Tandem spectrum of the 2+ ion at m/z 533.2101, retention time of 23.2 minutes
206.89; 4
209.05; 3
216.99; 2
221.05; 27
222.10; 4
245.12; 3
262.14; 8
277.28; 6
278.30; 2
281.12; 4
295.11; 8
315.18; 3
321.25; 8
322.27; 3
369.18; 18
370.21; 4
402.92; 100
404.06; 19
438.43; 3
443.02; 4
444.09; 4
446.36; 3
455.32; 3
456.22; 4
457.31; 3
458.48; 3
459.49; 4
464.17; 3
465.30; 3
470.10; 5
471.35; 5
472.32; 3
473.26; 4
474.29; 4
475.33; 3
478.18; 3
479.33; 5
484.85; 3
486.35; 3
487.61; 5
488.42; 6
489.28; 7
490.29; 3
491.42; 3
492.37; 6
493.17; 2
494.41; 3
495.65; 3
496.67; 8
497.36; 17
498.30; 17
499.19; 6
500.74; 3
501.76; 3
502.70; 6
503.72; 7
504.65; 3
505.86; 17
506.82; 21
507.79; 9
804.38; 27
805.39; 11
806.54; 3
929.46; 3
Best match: FNPY(+79.97)DSSR
Posterior probability: 70%
Other candidates: FNPYDSS(+79.97)R [5%]
The site of the modification is ambiguous.
Neutral mass: 1064.406 Da
Fragment annotation, assuming the first: 262.14 [b2 or y2], 402.92 [y6 2+], 464.17 [y4], 804.38 [y6 or b6]

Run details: The biological source of the sample is Homo sapiens. EGF-stimulated HEK293 cells; tryptic digestion; phosphopeptides enriched by PolyMAC after immunoprecipitation, or by PT66 pY antibody plus PolyMAC for global analysis; LC-MS/MS on LTQ Orbitrap Velos; Proteome Discoverer 2.2. Sample details: strain: HEK293 SHP2 knockout; material: cells; genotype: SHP2 C459S/D425A substrate-trapping mutant; treatment: EGF; extract: global, PT66 phosphotyrosine antibody and PolyMAC enrichment. Protein digestion was performed with trypsin. The spectra come from LTQ Orbitrap Velos, and fragmentation was by CID. Fragments were measured at unit resolution, so match them within 0.5 m/z.